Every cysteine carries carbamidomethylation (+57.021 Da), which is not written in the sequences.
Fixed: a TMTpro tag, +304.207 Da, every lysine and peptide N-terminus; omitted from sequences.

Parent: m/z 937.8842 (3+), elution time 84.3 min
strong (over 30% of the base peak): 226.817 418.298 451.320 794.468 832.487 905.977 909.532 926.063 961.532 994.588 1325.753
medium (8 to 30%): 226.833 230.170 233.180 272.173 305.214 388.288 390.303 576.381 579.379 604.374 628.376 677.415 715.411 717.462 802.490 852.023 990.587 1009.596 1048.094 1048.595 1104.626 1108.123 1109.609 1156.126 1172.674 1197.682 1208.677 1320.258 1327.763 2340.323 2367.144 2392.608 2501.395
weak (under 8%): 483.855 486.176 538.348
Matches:
#1 LWLDEPLKVDSLSQQK [0.99]
Mods: only the fixed ones; Chemical formula: C110[13C]21H214N24[15N]6O36; Theoretical neutral mass: 2810.6364 Da; Share of listed intensity explained: 62%; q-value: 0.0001; Neutral mass: 2810.631 Da
Peak assignments:
ion	m/z
cleaved tag	305.214
a1	390.303
b1	418.298
y1	451.320
a2	576.381
y2	579.379
b2	604.374
b3	717.462
y4	794.468
b8^2+	802.490
b4	832.487
b9^2+	852.023
b10^2+	909.532
y11^2+	926.063
b5	961.532
y12^2+	990.587
y6	994.588
b12^2+	1009.596
y13^2+	1048.094
y13^2+ iso1	1048.595
y14^2+	1104.626
b14-H2O^2+	1108.123
y7	1109.609
y15^2+	1197.682
y8	1208.677

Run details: The protease here was trypsin. Mass spectrometer: Orbitrap Fusion Lumos.